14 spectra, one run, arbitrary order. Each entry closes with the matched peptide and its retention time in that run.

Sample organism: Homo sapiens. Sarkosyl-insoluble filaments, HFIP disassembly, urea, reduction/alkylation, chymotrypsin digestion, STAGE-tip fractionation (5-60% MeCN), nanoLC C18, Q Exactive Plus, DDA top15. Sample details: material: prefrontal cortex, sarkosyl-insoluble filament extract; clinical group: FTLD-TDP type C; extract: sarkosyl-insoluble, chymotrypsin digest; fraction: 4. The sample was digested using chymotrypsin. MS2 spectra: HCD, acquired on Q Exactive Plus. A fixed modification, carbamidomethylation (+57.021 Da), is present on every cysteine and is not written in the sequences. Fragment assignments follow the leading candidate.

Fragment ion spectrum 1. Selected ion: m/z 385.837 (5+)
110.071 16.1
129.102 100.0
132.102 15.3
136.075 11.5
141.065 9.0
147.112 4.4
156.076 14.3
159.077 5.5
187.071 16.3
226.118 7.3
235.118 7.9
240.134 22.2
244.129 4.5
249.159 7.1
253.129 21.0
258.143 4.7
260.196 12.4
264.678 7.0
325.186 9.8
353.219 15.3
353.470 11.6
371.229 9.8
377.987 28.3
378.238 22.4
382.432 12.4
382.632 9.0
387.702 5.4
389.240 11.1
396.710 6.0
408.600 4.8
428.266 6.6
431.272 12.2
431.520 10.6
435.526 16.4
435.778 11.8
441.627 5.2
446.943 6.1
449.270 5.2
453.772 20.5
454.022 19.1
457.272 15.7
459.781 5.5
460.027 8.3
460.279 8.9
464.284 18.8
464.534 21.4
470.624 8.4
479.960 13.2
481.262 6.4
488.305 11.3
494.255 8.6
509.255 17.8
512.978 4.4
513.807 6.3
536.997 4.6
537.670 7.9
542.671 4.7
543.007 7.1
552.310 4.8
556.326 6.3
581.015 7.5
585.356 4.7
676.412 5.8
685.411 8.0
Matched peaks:
| m/z | ion |
|---|---|
| 132.102 | y1 |
| 159.077 | a2 |
| 187.071 | b2 |
| 260.196 | y2 |
| 353.219 | y9^3 |
| 371.229 | y3-18 |
| 382.432 | p-17^5 |
| 382.632 | p-17^5 iso1 |
| 389.240 | y3 |
| 428.266 | y11^3 |
| 457.272 | y12^3 |
| 479.960 | b13^3 |
| 488.305 | y4 |
| 512.978 | b14^3 |
| 537.670 | y14^3 |
| 676.412 | y12-18^2 |
| 685.411 | y12^2 |
Leading candidate: ADKKISPKRDKGLVEKL (almost certain)
Retention time: 27.1 min

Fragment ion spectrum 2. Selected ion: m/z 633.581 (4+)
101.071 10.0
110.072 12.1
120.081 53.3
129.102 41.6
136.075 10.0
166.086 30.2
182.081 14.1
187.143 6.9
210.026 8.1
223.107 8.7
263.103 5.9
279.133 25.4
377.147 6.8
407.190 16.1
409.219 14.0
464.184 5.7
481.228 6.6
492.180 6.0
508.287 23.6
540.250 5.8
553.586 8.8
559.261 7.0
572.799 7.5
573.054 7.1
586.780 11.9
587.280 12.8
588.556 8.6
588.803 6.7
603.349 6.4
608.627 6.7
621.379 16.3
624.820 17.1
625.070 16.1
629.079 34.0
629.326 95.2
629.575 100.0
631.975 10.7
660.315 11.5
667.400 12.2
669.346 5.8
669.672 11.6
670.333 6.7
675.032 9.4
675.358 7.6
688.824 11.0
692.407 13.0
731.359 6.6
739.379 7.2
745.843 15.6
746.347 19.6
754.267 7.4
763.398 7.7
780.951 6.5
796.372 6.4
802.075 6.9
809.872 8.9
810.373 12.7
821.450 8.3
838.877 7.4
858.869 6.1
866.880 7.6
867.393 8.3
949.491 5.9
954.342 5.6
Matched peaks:
| m/z | ion |
|---|---|
| 101.071 | a1 |
| 110.072 | immonium H |
| 120.081 | immonium F |
| 136.075 | immonium Y |
| 182.081 | y1 |
| 263.103 | internal FD |
| 377.147 | b7-18^2 |
| 409.219 | y3 |
| 492.180 | b5-17 |
| 508.287 | y4 |
| 603.349 | y10^2 |
| 621.379 | y5 |
| 629.079 | p-18^4 |
| 629.326 | p-17^4 |
| 629.575 | p-17^4 iso1 |
| 667.400 | y11^2 |
| 675.032 | y17^3 |
| 692.407 | y6 |
| 754.267 | b7-17 |
| 763.398 | y20^3 |
| 780.951 | y13^2 |
| 821.450 | y7 |
| 954.342 | b9-17 |
Leading candidate: QDAGHFDAENIKKKQEALVARY (almost certain)
Retention time: 58.9 min

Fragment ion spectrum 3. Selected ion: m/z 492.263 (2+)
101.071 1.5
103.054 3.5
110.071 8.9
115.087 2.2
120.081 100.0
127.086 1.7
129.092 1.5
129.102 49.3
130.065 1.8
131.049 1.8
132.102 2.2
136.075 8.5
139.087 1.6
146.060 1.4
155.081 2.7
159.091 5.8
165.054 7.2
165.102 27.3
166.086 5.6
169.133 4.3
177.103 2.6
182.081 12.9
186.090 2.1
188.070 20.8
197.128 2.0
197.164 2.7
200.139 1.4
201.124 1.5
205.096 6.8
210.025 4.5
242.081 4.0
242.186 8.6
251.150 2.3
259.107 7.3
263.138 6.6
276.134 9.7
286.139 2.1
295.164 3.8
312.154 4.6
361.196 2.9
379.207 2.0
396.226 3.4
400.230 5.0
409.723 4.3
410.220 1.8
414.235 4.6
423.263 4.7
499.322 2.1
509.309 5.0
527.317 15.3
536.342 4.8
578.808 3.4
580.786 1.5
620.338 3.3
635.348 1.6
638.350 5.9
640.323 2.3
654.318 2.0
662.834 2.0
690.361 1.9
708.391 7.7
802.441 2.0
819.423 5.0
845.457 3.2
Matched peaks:
| m/z | ion |
|---|---|
| 101.071 | immonium Q |
| 120.081 | immonium F |
| 136.075 | immonium Y |
| 182.081 | y1 |
| 259.107 | b2-17 |
| 276.134 | b2 |
| 286.139 | internal GDL |
| 295.164 | y2 |
| 409.723 | y7-18^2 |
| 410.220 | y7-17^2 |
| 414.235 | internal GDLK |
| 423.263 | y3 |
| 536.342 | y4 |
| 708.391 | y6 |
| 802.441 | b7 |
| 819.423 | y7-17 |
Leading candidate: FQGDLKLY (almost certain)
Retention time: 71.8 min

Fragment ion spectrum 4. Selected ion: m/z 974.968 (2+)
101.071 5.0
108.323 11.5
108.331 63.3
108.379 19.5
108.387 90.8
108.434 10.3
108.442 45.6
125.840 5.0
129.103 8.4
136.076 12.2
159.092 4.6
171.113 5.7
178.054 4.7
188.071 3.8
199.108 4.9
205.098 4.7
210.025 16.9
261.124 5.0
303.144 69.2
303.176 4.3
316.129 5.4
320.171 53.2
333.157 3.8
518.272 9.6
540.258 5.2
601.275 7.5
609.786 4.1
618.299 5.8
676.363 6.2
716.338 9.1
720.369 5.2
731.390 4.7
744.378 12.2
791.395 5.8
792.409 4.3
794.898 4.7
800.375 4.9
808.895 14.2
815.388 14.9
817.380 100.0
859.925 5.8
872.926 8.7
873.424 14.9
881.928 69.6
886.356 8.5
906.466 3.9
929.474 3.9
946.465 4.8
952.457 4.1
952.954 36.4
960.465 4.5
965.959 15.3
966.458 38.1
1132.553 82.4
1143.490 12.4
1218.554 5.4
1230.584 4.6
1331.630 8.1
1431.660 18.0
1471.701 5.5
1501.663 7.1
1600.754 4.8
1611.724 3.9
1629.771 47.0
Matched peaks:
| m/z | ion |
|---|---|
| 101.071 | immonium Q |
| 136.076 | immonium Y |
| 159.092 | immonium W |
| 171.113 | internal PT-28 |
| 199.108 | internal PT |
| 205.098 | y1 |
| 303.144 | b2-17 |
| 316.129 | y2-17 |
| 320.171 | b2 |
| 333.157 | y2 |
| 518.272 | b4 |
| 601.275 | y4-17 |
| 609.786 | b10^2 |
| 618.299 | y4 |
| 716.338 | y11^2 |
| 731.390 | y5 |
| 744.378 | b12^2 |
| 800.375 | b13-17^2 |
| 808.895 | b13^2 |
| 815.388 | y13^2 |
| 817.380 | b7 |
| 872.926 | b14^2 |
| 873.424 | b14^2 iso1 |
| 965.959 | p-18^2 |
| 966.458 | p-17^2 |
| 1132.553 | y8 |
| 1218.554 | b10 |
| 1331.630 | b11 |
| 1431.660 | y11 |
| 1629.771 | y13 |
Leading candidate: YRPTPSDCQLLREQW (almost certain)
Retention time: 77.0 min

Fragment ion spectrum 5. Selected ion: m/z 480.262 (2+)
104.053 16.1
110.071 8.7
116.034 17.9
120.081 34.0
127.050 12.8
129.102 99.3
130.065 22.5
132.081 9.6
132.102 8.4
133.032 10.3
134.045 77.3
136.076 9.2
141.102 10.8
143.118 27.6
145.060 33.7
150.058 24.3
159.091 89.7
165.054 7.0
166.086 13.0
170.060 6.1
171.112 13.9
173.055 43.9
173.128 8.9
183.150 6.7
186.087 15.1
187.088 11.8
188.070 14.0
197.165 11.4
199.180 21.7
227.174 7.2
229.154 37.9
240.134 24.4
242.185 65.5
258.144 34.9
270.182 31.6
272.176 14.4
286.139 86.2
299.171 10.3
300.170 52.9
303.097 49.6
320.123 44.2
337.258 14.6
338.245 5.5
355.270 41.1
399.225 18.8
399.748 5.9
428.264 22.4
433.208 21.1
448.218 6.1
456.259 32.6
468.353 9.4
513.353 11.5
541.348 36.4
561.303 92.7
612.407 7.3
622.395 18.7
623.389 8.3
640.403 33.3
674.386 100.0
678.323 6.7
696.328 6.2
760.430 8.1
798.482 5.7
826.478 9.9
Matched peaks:
| m/z | ion |
|---|---|
| 116.034 | y1-18 |
| 134.045 | y1 |
| 143.118 | internal GL-28 |
| 145.060 | a2 |
| 159.091 | immonium W |
| 171.112 | internal GL |
| 173.055 | b2 |
| 199.180 | internal LI-28 |
| 227.174 | internal LI |
| 242.185 | internal IK |
| 258.144 | a3 |
| 272.176 | internal LW-28 |
| 286.139 | b3 |
| 300.170 | internal LW |
| 320.123 | y2 |
| 355.270 | internal LIK |
| 399.225 | b4 |
| 428.264 | internal KLW |
| 433.208 | y3 |
| 468.353 | internal LIKL |
| 541.348 | internal IKLW |
| 561.303 | y4 |
| 612.407 | a6 |
| 622.395 | b6-18 |
| 640.403 | b6 |
| 674.386 | y5 |
| 798.482 | a7 |
| 826.478 | b7 |
Leading candidate: DGLIKLWD (almost certain)
Retention time: 94.7 min

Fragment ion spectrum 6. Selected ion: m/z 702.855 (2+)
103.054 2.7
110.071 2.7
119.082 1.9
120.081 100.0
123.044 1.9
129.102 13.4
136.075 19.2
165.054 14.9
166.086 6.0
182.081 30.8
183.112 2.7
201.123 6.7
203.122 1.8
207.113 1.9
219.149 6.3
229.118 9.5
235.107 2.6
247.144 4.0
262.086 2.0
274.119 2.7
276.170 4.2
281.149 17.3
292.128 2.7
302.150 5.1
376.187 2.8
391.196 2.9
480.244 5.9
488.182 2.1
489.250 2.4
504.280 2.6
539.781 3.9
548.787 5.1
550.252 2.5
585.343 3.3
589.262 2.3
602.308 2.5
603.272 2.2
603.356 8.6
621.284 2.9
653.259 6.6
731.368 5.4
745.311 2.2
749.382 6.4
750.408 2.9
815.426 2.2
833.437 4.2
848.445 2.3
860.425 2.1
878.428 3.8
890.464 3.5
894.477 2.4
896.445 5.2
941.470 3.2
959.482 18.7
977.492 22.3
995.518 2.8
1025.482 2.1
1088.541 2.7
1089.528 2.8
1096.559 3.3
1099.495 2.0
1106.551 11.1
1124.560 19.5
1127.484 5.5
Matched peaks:
| m/z | ion |
|---|---|
| 120.081 | immonium F |
| 136.075 | immonium Y |
| 182.081 | y1 |
| 201.123 | a2 |
| 207.113 | internal SF-28 |
| 219.149 | internal FV-28 |
| 229.118 | b2 |
| 235.107 | internal SF |
| 247.144 | internal FV |
| 274.119 | internal GSF-18 |
| 276.170 | internal FK |
| 281.149 | y2 |
| 292.128 | internal GSF |
| 376.187 | b3 |
| 391.196 | internal DFK |
| 480.244 | b9-18^2 |
| 489.250 | b9^2 |
| 504.280 | b4 |
| 585.343 | b5-18 |
| 815.426 | b7-18 |
| 833.437 | b7 |
| 890.464 | b8 |
| 959.482 | b9-18 |
| 977.492 | b9 |
| 1096.559 | a10 |
| 1106.551 | b10-18 |
| 1124.560 | b10 |
Leading candidate: LDFKVTEGSFVY (almost certain)
Retention time: 93.6 min

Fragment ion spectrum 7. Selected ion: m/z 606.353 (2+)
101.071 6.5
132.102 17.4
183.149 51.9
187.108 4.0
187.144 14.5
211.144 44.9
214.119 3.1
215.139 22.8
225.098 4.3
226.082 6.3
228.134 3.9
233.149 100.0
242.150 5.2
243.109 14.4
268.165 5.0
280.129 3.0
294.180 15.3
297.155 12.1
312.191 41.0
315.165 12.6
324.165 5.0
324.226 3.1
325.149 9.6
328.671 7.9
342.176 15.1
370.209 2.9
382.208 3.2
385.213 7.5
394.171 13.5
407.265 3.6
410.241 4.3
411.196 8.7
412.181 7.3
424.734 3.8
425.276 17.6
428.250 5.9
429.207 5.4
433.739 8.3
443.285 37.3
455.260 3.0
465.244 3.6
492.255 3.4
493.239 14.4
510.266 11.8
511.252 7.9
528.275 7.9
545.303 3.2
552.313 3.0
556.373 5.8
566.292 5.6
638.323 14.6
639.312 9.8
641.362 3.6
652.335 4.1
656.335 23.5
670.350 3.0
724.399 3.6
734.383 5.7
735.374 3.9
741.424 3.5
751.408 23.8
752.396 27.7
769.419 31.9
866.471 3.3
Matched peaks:
| m/z | ion |
|---|---|
| 101.071 | a1 |
| 132.102 | y1 |
| 183.149 | internal LP-28 |
| 187.108 | internal VS |
| 211.144 | internal LP |
| 214.119 | internal NV |
| 215.139 | y2-18 |
| 225.098 | b2-18 |
| 226.082 | b2-17 |
| 228.134 | internal VQ |
| 233.149 | y2 |
| 242.150 | internal QL |
| 243.109 | b2 |
| 294.180 | internal PIT-18 |
| 297.155 | internal SVQ-18 |
| 312.191 | internal PIT |
| 315.165 | internal SVQ |
| 324.165 | b3-18 |
| 324.226 | internal LPI |
| 325.149 | b3-17 |
| 342.176 | b3 |
| 411.196 | b4-18 |
| 412.181 | b4-17 |
| 425.276 | y4-18 |
| 428.250 | internal SVQL |
| 429.207 | b4 |
| 443.285 | y4 |
| 510.266 | b5-18 |
| 511.252 | b5-17 |
| 528.275 | b5 |
| 556.373 | y5 |
| 638.323 | b6-18 |
| 639.312 | b6-17 |
| 656.335 | b6 |
| 741.424 | a7 |
| 751.408 | b7-18 |
| 752.396 | b7-17 |
| 769.419 | b7 |
| 866.471 | b8 |
Leading candidate: QNVSVQLPITL (almost certain)
Retention time: 97.5 min

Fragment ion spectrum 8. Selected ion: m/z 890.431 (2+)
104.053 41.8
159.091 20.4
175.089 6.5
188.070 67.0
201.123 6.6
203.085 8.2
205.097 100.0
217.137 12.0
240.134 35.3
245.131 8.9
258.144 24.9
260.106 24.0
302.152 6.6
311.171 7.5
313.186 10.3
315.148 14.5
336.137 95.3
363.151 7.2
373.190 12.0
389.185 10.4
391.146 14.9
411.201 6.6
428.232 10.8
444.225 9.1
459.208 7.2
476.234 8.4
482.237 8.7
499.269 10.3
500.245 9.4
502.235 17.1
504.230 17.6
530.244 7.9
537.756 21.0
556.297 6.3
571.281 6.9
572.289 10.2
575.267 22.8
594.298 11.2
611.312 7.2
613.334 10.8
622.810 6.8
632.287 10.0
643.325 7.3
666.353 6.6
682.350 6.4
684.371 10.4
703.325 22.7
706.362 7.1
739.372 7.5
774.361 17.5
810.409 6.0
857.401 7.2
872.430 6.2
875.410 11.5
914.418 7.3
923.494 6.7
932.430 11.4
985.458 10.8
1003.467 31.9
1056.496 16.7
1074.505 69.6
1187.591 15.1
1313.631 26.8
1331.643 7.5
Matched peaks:
| m/z | ion |
|---|---|
| 104.053 | immonium M |
| 159.091 | immonium W |
| 175.089 | a2 |
| 201.123 | internal SL |
| 203.085 | b2 |
| 205.097 | y1 |
| 217.137 | internal ML-28 |
| 240.134 | internal LGS-18 |
| 245.131 | internal ML |
| 258.144 | internal LGS |
| 260.106 | b3 |
| 302.152 | internal GML |
| 313.186 | internal LAGA |
| 336.137 | y2 |
| 363.151 | a4 |
| 373.190 | internal GMLA |
| 389.185 | internal GSLM |
| 391.146 | b4 |
| 476.234 | a5 |
| 504.230 | b5 |
| 575.267 | b6 |
| 632.287 | b7 |
| 703.325 | b8 |
| 706.362 | y6 |
| 774.361 | b9 |
| 857.401 | b10-18 |
| 875.410 | b10 |
| 914.418 | b11-18 |
| 932.430 | b11 |
| 985.458 | b12-18 |
| 1003.467 | b12 |
| 1056.496 | b13-18 |
| 1074.505 | b13 |
| 1187.591 | b14 |
| 1313.631 | b16-18 |
| 1331.643 | b16 |
Leading candidate: AMGMLAGAATGAALGSLMW (almost certain)
Retention time: 98.6 min

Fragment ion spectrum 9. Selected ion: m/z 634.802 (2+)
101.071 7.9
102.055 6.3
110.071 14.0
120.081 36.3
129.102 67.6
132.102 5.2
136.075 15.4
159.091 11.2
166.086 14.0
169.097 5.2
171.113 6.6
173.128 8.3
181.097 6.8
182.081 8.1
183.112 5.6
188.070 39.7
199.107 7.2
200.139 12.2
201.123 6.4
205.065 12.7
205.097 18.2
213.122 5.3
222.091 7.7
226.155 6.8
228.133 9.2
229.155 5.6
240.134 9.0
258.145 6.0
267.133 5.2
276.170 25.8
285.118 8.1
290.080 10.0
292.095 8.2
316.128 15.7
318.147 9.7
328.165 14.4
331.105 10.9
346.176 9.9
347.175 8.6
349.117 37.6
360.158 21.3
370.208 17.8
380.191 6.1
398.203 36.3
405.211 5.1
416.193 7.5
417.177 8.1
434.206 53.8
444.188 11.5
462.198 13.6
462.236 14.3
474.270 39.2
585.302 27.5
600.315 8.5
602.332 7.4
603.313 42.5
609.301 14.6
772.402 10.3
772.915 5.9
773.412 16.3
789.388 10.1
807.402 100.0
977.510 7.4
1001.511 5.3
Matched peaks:
| m/z | ion |
|---|---|
| 102.055 | immonium E |
| 120.081 | immonium F |
| 159.091 | immonium W |
| 205.097 | y1 |
| 285.118 | b4-64 |
| 292.095 | b3 |
| 316.128 | y2-18 |
| 318.147 | internal M(+15.99)GL |
| 328.165 | internal PTF-18 |
| 331.105 | b4-18 |
| 346.176 | internal PTF |
| 349.117 | b4 |
| 398.203 | b5-64 |
| 405.211 | internal FKE |
| 434.206 | a5 |
| 444.188 | b5-18 |
| 462.198 | b5 |
| 462.236 | y3 |
| 474.270 | internal PTFK |
| 603.313 | internal PTFKE |
| 609.301 | y4 |
| 789.388 | y6-18 |
| 807.402 | y6 |
| 977.510 | y8 |
Leading candidate: SGM(+15.99)GLPTFKEW (almost certain)
Retention time: 88.2 min

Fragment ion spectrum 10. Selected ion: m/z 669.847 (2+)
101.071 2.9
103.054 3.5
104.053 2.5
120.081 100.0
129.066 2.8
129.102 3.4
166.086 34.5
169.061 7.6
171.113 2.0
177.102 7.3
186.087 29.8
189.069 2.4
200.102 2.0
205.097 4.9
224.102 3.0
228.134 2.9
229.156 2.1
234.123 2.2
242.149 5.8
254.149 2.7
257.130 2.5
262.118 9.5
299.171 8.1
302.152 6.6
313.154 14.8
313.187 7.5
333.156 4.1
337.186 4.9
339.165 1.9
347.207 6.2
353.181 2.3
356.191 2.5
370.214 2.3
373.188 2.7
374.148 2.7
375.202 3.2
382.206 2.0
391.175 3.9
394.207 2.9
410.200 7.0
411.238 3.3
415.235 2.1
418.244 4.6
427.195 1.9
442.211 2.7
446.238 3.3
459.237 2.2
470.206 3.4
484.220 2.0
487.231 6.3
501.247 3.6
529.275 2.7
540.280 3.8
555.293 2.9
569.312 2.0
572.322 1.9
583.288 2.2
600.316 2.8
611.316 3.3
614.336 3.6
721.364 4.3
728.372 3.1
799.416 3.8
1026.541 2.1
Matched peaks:
| m/z | ion |
|---|---|
| 101.071 | immonium Q |
| 104.053 | immonium M |
| 120.081 | immonium F |
| 166.086 | y1 |
| 169.061 | b2-17 |
| 171.113 | internal IG |
| 177.102 | internal GF-28 |
| 186.087 | b2 |
| 189.069 | internal GM |
| 200.102 | internal QA |
| 205.097 | internal GF |
| 228.134 | internal LGG |
| 242.149 | internal QI |
| 262.118 | internal GGF |
| 299.171 | b3 |
| 302.152 | internal IGM |
| 313.154 | y2 |
| 313.187 | internal IQA |
| 339.165 | b4-17 |
| 356.191 | b4 |
| 373.188 | internal MIQ |
| 375.202 | internal LGGF |
| 415.235 | internal IGMI |
| 427.195 | y4 |
| 459.237 | a5 |
| 470.206 | b5-17 |
| 487.231 | b5 |
| 540.280 | y5 |
| 572.322 | a6 |
| 583.288 | b6-17 |
| 600.316 | b6 |
| 611.316 | y6 |
| 728.372 | b7 |
| 799.416 | b8 |
| 1026.541 | b11 |
Leading candidate: GQIGMIQALGGFF (almost certain)
Retention time: 98.6 min

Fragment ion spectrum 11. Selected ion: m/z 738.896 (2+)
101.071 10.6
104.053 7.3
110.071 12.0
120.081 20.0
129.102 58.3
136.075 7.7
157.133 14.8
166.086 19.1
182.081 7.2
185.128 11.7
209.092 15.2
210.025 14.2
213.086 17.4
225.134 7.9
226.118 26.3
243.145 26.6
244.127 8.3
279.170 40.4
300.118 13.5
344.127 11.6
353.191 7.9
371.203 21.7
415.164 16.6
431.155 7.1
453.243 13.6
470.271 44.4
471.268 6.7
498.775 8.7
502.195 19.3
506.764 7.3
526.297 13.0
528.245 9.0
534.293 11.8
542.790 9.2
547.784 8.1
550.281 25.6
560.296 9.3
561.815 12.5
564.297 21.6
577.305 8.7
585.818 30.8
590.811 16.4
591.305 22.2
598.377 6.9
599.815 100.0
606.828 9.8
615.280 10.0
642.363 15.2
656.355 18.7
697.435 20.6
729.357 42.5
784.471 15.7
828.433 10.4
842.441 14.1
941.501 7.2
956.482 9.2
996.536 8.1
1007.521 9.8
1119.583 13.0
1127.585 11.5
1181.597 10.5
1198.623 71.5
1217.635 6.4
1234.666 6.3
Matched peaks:
| m/z | ion |
|---|---|
| 101.071 | immonium Q |
| 104.053 | immonium M |
| 120.081 | immonium F |
| 157.133 | internal AI-28 |
| 166.086 | y1 |
| 185.128 | internal AI |
| 213.086 | internal PD |
| 225.134 | b2-18 |
| 226.118 | b2-17 |
| 243.145 | b2 |
| 279.170 | y2 |
| 300.118 | internal SPD |
| 344.127 | internal PDM |
| 353.191 | b3-18 |
| 371.203 | b3 |
| 415.164 | internal PDMA |
| 431.155 | internal SPDM |
| 453.243 | b4-17 |
| 470.271 | b4 |
| 498.775 | b9^2 |
| 528.245 | internal PDMAI |
| 564.297 | b10^2 |
| 590.811 | b11-18^2 |
| 591.305 | b11-17^2 |
| 599.815 | b11^2 |
| 656.355 | b12^2 |
| 697.435 | b6 |
| 784.471 | b7 |
| 996.536 | b9 |
| 1007.521 | y9 |
| 1127.585 | b10 |
| 1181.597 | b11-17 |
| 1198.623 | b11 |
Leading candidate: NKQVKVSPDMAIF (almost certain)
Retention time: 76.8 min

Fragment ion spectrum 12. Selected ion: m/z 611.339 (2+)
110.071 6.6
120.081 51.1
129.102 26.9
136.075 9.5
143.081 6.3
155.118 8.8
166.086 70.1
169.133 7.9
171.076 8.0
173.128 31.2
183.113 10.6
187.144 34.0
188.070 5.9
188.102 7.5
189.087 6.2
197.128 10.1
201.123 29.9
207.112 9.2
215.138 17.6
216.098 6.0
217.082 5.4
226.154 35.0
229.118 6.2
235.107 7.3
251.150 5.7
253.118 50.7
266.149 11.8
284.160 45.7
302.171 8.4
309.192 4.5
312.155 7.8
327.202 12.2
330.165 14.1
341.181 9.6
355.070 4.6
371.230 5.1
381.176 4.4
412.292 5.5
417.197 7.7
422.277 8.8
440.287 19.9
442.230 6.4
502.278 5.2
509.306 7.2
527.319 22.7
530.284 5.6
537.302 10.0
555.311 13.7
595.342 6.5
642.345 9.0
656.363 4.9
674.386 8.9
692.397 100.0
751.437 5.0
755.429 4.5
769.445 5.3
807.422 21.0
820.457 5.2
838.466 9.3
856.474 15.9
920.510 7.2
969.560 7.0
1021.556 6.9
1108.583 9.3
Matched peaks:
| m/z | ion |
|---|---|
| 120.081 | immonium F |
| 166.086 | y1 |
| 171.076 | internal ST-18 |
| 173.128 | a2 |
| 183.113 | b2-18 |
| 187.144 | internal TL-28 |
| 189.087 | internal ST |
| 197.128 | internal TL-18 |
| 201.123 | b2 |
| 215.138 | internal TL |
| 226.154 | internal PK |
| 229.118 | internal LD |
| 235.107 | y2-18 |
| 253.118 | y2 |
| 284.160 | b3-18 |
| 302.171 | b3 |
| 309.192 | internal PKT-18 |
| 312.155 | internal TLD-18 |
| 327.202 | internal PKT |
| 330.165 | internal TLD |
| 341.181 | internal DPK |
| 417.197 | internal STLD |
| 440.287 | internal PKTI |
| 442.230 | internal DPKT |
| 502.278 | y9-18^2 |
| 527.319 | internal PKTIS |
| 530.284 | b5 |
| 595.342 | y5 |
| 674.386 | y6-18 |
| 692.397 | y6 |
| 755.429 | b7 |
| 807.422 | y7 |
| 838.466 | b8-18 |
| 856.474 | b8 |
| 920.510 | y8 |
| 969.560 | b9 |
| 1021.556 | y9 |
| 1108.583 | y10 |
Leading candidate: LSTLDPKTISF (almost certain)
Retention time: 89.1 min

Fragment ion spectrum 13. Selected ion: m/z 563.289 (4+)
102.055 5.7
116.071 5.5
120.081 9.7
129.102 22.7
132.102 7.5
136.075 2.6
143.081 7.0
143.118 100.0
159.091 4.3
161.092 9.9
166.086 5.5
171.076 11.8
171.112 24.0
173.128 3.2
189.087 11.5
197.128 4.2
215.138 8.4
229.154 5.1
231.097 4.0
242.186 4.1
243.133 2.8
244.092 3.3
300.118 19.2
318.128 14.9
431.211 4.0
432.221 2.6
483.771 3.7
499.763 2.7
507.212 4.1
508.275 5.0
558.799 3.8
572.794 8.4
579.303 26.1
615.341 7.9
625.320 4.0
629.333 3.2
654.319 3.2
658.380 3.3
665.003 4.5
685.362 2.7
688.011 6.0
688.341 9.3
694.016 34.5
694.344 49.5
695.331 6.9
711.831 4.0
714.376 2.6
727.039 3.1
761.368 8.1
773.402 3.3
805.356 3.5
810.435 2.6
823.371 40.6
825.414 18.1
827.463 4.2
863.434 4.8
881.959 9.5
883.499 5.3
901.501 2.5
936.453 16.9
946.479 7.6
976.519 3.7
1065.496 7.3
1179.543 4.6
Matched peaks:
| m/z | ion |
|---|---|
| 102.055 | immonium E |
| 120.081 | immonium F |
| 143.118 | a2 |
| 159.091 | immonium W |
| 161.092 | internal ST-28 |
| 166.086 | y1 |
| 171.076 | internal ST-18 |
| 171.112 | b2 |
| 189.087 | internal ST |
| 215.138 | internal EI-28 |
| 231.097 | internal TE |
| 242.186 | internal IK |
| 243.133 | internal EI |
| 244.092 | internal NE |
| 300.118 | internal STE-18 |
| 318.128 | internal STE |
| 431.211 | internal STEI |
| 579.303 | y4 |
| 654.319 | y10^2 |
| 665.003 | y16^3 |
| 694.016 | y17^3 |
| 694.344 | y17^3 iso1 |
| 711.831 | y11^2 |
| 727.039 | y18^3 |
| 761.368 | y12^2 |
| 805.356 | y6-18 |
| 823.371 | y6 |
| 825.414 | y13^2 |
| 863.434 | b16-17^2 |
| 881.959 | y14^2 |
| 936.453 | y7 |
| 946.479 | y15^2 |
| 1065.496 | y8 |
| 1179.543 | y9 |
Leading candidate: AVSTEIKVDKNEIEDARWF (almost certain)
Retention time: 89.5 min

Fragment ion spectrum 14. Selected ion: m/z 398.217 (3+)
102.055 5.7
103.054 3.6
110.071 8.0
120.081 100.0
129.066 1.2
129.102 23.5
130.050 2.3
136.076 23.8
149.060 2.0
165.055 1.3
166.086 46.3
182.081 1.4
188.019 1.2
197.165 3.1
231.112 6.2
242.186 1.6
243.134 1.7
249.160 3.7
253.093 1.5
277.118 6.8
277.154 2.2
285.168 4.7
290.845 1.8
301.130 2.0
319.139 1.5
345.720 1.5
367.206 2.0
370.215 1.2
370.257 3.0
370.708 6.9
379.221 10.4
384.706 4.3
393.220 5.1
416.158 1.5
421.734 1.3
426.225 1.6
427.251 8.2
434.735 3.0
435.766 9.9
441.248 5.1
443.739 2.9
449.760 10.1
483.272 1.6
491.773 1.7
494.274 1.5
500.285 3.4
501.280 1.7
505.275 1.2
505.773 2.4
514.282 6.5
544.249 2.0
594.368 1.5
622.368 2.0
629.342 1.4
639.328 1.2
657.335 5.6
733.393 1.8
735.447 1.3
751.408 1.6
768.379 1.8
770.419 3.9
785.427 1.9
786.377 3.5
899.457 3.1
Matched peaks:
| m/z | ion |
|---|---|
| 102.055 | immonium E |
| 110.071 | immonium H |
| 120.081 | immonium F |
| 136.076 | immonium Y |
| 166.086 | y1 |
| 242.186 | b2 |
| 243.134 | internal LE |
| 249.160 | internal YL-28 |
| 253.093 | internal DH |
| 277.118 | y2-18 |
| 277.154 | internal YL |
| 301.130 | internal HY |
| 384.706 | b6-17^2 |
| 393.220 | b6^2 |
| 416.158 | internal DHY |
| 441.248 | b7-17^2 |
| 449.760 | b7^2 |
| 494.274 | internal LKDH |
| 505.275 | b8-18^2 |
| 505.773 | b8-17^2 |
| 514.282 | b8^2 |
| 544.249 | internal KDHY |
| 594.368 | a5 |
| 622.368 | b5 |
| 785.427 | b6 |
Leading candidate: KLKDHYLEF (almost certain)
Retention time: 55.1 min